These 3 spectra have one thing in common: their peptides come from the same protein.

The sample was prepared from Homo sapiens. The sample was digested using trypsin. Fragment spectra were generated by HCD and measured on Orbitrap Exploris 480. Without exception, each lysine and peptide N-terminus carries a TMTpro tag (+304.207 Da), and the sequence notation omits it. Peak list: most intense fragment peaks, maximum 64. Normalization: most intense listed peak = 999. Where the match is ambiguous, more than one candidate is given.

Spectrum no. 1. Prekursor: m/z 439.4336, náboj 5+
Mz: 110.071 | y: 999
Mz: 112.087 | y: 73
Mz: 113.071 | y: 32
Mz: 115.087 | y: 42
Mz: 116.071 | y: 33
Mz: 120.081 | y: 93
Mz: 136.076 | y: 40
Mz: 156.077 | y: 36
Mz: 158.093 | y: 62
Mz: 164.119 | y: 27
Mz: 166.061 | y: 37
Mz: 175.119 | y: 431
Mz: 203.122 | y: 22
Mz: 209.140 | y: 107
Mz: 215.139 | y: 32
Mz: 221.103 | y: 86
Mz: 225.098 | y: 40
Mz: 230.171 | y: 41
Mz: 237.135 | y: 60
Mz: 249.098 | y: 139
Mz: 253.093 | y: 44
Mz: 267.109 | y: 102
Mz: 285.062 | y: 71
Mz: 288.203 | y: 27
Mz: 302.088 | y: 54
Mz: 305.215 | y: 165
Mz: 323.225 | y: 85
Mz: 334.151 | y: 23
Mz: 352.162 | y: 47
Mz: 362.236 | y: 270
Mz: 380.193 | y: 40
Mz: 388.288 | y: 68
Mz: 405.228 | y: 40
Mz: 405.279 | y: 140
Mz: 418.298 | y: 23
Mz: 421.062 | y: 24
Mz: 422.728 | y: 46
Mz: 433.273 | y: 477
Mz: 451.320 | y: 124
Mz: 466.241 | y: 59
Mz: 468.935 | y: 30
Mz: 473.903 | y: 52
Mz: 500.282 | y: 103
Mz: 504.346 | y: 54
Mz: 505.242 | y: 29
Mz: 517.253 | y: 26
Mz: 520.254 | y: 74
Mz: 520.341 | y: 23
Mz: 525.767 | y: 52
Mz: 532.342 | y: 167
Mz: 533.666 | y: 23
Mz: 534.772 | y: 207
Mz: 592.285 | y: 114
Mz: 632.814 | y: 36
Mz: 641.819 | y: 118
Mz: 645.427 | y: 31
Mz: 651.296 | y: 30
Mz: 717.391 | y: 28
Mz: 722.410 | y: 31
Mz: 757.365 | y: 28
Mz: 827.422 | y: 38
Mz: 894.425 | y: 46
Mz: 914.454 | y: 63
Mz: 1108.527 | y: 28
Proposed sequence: GAVIEHVDHSGMRPLDR 99%
Explained peaks: 110.071 is imm H | 433.273 is b2 | 175.119 is y1 | 362.236 is b1 | 534.772 is y9(2+) | 532.342 is b3 | 305.215 is intact tag | 405.279 is a2 | 249.098 is internal EH-H2O | 641.819 is y11(2+) | 592.285 is y10(2+) | 209.140 is internal HV-CO | 500.282 is y4 | 267.109 is internal EH | 112.087 is imm R-NH3 | 914.454 is y8-NH3 | 158.093 is y1-NH3 | 237.135 is internal HV | 466.241 is y8(2+) | 504.346 is a3 | 473.903 is y12(3+) | 525.767 is y9-H2O(2+) | 352.162 is internal HVD | 422.728 is y7(2+) | 253.093 is internal DH | 225.098 is internal HS | 380.193 is internal IEH | 827.422 is y7-NH3 | 632.814 is y11-H2O(2+) | 645.427 is b4

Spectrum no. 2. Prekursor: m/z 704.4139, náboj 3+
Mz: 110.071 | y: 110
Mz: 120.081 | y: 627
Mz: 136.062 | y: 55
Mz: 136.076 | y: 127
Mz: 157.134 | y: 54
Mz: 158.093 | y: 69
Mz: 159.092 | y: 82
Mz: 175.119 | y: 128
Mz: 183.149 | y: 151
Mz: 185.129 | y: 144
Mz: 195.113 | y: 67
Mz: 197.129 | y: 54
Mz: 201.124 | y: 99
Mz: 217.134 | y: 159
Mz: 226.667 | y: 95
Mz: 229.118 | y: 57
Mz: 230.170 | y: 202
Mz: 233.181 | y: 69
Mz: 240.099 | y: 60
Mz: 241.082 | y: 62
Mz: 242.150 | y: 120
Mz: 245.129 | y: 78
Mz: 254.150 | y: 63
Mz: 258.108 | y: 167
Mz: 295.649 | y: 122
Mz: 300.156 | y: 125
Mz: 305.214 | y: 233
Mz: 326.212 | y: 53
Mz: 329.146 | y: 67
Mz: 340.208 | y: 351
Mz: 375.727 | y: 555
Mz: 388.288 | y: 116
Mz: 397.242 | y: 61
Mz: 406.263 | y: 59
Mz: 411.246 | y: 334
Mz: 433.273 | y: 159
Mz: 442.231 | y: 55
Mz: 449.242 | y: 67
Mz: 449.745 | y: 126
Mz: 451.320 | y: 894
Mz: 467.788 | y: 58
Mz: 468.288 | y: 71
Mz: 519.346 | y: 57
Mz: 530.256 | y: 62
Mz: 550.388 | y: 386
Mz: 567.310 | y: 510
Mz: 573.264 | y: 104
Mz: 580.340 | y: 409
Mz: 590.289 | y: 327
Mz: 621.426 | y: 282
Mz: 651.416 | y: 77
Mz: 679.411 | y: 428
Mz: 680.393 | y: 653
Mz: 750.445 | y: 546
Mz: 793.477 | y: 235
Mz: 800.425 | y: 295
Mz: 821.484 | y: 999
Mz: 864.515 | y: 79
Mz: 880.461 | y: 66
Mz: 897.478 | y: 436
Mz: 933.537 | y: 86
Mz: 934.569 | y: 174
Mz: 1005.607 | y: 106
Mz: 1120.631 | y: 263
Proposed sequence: QFVAALADLQEAVK 99%
Explained peaks: 821.484 is b5 | 451.320 is y1 | 120.081 is imm F | 750.445 is b4 | 679.411 is b3 | 580.340 is b2 | 550.388 is y2 | 621.426 is y3 | 1120.631 is b8 | 305.214 is intact tag | 934.569 is b6 | 258.108 is internal QE | 433.273 is b1 | 185.129 is internal AL | 300.156 is internal LAD | 242.150 is internal LQ | 1005.607 is b7 | 201.124 is internal DL-CO | 651.416 is a3 | 329.146 is internal QEA | 240.099 is internal QE-H2O | 229.118 is internal DL | 442.231 is internal LQEA | 157.134 is internal AL-CO

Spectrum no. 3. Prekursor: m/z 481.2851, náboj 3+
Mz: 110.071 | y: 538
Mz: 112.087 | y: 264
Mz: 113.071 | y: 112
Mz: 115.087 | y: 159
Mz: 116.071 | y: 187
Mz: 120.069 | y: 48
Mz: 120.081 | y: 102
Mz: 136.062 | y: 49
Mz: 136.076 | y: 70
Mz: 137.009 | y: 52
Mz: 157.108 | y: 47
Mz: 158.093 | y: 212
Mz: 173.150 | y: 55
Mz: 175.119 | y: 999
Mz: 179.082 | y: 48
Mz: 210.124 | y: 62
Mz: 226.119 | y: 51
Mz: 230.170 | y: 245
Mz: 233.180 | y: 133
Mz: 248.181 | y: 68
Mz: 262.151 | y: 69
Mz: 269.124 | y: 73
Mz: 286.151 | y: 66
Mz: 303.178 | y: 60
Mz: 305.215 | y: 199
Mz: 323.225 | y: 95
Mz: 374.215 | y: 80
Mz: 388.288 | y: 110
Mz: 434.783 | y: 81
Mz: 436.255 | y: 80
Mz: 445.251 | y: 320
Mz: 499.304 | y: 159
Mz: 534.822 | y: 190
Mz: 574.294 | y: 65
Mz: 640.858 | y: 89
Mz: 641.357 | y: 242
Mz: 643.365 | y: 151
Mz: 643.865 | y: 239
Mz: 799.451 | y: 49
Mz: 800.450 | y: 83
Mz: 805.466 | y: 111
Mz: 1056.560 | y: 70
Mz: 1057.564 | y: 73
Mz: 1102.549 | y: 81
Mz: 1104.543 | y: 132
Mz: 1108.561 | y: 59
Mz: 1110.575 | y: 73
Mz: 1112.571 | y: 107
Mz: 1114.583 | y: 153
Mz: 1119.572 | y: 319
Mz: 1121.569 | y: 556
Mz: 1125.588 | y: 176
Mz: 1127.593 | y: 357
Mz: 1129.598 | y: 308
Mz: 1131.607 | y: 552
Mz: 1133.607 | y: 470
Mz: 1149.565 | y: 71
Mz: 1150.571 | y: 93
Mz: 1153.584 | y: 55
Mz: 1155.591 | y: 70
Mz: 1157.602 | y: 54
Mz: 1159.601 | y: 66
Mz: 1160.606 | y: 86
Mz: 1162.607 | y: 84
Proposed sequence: MKEAAQR 99%
Explained peaks: 175.119 is y1 | 445.251 is y4 | 112.087 is imm R-NH3 | 158.093 is y1-NH3 | 305.215 is intact tag | 534.822 is b4(2+) | 499.304 is b3(2+) | 434.783 is b2(2+) | 436.255 is b1 | 374.215 is y3 | 286.151 is y2-NH3 | 574.294 is y5 | 303.178 is y2 | 157.108 is y1-H2O

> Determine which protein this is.
Protein TANC1 (TANC1, Q9C0D5).